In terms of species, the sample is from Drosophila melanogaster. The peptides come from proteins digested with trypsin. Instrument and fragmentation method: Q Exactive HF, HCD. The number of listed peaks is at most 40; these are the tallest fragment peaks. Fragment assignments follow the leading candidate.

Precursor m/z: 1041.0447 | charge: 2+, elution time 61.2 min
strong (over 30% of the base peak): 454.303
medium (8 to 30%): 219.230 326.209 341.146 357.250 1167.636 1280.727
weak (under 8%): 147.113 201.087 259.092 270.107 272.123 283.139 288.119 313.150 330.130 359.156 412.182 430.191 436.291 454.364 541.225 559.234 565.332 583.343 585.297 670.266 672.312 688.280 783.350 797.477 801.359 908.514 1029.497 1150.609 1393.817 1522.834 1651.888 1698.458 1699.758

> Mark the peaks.
147.113 y1, 201.087 int AE, 259.092 int EE, 270.107 b3-H2O, 272.123 int AAE, 288.119 b3, 330.130 int AEE, 341.146 b4-H2O, 357.250 y3, 359.156 b4, 412.182 b5-H2O, 430.191 b5, 436.291 y4-H2O, 454.303 y4, 541.225 b6-H2O, 559.234 b6, 565.332 y5-H2O, 583.343 y5, 670.266 b7-H2O, 688.280 b7, 783.350 b8-H2O, 797.477 y7, 801.359 b8, 908.514 y8-NH3, 1150.609 y10-NH3, 1167.636 y10, 1280.727 y11, 1393.817 y12, 1522.834 y13, 1651.888 y14

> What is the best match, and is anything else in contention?
ESAAAEELIQNQTLEPPLK (confidence 99%)

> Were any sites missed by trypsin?
No missed sites.

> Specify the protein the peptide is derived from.
Lon protease homolog, mitochondrial (Lon, Q7KUT2), residues 254 to 272.